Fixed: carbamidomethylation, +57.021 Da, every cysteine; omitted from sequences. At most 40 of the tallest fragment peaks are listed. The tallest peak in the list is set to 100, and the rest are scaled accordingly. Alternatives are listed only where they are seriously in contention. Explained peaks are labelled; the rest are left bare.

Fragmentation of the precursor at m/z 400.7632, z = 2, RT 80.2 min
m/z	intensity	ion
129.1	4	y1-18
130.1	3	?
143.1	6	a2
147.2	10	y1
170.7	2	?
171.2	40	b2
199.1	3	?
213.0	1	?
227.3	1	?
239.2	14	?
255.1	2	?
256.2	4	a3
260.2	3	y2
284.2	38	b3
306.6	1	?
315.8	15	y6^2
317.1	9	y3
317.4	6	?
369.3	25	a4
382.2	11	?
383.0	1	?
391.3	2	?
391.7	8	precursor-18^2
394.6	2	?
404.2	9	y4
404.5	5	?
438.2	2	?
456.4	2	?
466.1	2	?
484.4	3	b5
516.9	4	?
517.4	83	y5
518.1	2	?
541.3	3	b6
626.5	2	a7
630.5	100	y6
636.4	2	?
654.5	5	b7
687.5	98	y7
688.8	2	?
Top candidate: LGLLSGLK
Probability correct: 99%
Mods: none; Molecular formula: C37H69N9O10; Precursor error: -6.1 ppm; Share of listed intensity explained: 87%; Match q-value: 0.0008; Protein match: acetyl-CoA C-acyltransferase (AB1Y20_008943, A0AB34K0Q0); Order not fixed by the main ion series: none

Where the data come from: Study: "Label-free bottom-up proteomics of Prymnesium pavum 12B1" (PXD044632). The material is from Prymnesium parvum. Recorded for this sample: strain: 12B1; material: lyophilized cell pellet; extract: tryptic peptides (urea/SDS lysate). The protease here was trypsin. The instrument in this experiment was Orbitrap Fusion; ions were fragmented by CID. MS2 resolution: low (0.5 m/z tolerance).